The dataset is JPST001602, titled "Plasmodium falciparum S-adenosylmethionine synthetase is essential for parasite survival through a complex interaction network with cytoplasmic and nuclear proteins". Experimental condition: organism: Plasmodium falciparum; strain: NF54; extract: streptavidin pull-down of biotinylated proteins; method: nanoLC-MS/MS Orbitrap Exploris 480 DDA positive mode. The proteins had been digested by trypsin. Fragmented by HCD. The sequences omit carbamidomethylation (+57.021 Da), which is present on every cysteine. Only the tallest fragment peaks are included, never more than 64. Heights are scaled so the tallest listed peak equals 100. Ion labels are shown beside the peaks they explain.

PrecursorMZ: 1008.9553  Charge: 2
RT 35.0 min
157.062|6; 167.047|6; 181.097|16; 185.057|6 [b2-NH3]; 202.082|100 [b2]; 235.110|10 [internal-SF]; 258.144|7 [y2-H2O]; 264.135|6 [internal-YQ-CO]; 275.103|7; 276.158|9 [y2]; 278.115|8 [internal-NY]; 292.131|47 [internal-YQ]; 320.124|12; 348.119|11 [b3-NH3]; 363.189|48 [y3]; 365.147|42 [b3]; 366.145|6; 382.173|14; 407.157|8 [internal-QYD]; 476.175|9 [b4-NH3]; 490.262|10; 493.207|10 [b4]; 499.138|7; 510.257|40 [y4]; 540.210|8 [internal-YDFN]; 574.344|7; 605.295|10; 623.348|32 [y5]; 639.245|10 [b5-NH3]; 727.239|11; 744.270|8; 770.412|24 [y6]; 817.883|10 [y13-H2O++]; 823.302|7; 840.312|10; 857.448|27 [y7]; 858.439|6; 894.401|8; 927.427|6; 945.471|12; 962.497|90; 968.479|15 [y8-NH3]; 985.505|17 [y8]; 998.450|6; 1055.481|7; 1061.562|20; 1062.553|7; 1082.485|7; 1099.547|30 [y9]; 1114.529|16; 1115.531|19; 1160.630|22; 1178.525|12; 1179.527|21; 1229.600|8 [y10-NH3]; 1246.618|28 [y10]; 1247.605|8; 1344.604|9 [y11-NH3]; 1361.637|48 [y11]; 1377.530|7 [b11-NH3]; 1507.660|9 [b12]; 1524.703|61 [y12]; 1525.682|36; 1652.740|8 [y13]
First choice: SNYQYDFNQSFLFSEK, probability 0.99
Explained intensity: 62%
Bond coverage: 13 of 15
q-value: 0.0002
Stretches of unproven order: S1-N2, E15-K16